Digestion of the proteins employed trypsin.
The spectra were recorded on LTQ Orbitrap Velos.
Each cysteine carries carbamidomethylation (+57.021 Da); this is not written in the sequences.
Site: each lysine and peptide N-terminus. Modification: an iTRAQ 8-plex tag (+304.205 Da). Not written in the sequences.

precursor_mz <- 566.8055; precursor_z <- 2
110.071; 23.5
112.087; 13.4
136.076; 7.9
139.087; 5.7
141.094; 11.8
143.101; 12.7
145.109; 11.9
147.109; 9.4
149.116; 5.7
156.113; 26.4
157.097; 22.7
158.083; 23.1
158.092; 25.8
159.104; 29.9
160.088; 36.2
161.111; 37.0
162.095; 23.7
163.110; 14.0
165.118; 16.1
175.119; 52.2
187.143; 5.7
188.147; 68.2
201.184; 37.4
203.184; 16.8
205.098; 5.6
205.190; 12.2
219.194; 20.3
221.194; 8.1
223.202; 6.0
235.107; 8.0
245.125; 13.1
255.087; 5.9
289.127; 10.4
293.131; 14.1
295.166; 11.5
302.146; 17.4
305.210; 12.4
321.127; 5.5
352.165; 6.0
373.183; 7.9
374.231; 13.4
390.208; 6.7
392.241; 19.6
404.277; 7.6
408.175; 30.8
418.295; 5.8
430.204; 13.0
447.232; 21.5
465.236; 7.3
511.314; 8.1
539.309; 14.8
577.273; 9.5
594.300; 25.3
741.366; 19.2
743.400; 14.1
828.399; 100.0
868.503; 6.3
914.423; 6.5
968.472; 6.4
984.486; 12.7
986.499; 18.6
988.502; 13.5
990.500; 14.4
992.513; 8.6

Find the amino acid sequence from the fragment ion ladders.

A precursor at m/z 566.8055 with charge 2+ means a neutral mass of 1131.596 Da.

Series: y; read from: C-terminus; start: water plus a proton (19.018):
y1 175.119: +156.101 = R
y? 390.208: +215.089 = possibly N + T, or Q + S
y? 447.232: +57.024 = G
y? 594.300: +147.068 = F
y? 741.366: +147.066 = F
How far from the last y ion to MH+? 391.24 = S with the terminal +304.21

The b ladder begins at 1.007 (a proton) and is read from the N-terminus:
b1 392.241: +391.234 = S with the terminal +304.21
b2 539.309: +147.068 = F
b4 743.400: +204.091 = possibly F + G

Result: SFFG<gap 215.089>R, incomplete where a mass is shown.

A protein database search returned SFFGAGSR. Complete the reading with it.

The gap of 215.089 is AGS, calculated 215.091.
Calculated mass 1131.598 Da; observed 1131.596 Da.

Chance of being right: 0.99
Peak assignments:
- 112.087: R-NH3 immonium
- 158.092: y1-NH3
- 175.119: y1
- 245.125: y2-NH3
- 302.146: y3-NH3
- 305.210: whole tag
- 352.165: internal FFG
- 373.183: y4-NH3
- 390.208: y4
- 392.241: b1
- 430.204: y5-NH3
- 447.232: y5
- 511.314: a2
- 539.309: b2
- 577.273: y6-NH3
- 594.300: y6
- 741.366: y7
- 743.400: b4